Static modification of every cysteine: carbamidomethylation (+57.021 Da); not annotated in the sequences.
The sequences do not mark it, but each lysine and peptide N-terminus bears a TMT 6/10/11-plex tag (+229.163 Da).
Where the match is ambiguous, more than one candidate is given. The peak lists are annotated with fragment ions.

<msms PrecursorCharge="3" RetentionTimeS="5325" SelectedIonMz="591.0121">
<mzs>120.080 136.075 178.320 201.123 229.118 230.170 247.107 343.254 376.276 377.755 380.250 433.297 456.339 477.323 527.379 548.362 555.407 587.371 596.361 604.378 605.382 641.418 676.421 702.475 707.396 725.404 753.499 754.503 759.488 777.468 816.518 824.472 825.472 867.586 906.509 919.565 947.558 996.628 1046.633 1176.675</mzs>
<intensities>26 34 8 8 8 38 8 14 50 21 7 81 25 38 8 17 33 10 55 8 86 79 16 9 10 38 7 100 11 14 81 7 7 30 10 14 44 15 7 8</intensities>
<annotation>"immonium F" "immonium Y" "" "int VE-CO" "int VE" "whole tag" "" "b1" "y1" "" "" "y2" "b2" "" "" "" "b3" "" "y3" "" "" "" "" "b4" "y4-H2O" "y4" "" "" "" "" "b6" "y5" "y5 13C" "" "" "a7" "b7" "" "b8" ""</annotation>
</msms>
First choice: LLVFGGMVEYGK
Match confidence: 99%
Modifications: only the fixed ones
Calculated mass: 1770.0156 Da
Intensity explained: 54%
Bond coverage: 10 of 11
Protein: Host cell factor 1 (HCFC1, P51610)
Location: 94-105
Observed mass: 1770.014 Da
Order not shown by the fragments: none

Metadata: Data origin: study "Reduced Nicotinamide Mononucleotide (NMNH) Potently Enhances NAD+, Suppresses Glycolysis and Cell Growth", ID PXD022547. Species sampled: Homo sapiens. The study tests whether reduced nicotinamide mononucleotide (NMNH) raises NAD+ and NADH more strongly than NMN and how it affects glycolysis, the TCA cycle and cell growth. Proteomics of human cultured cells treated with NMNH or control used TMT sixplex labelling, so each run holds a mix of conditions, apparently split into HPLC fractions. Experimental condition: material: cultured cells. enzyme=trypsin. MS2 spectra: HCD, acquired on Orbitrap Fusion Lumos.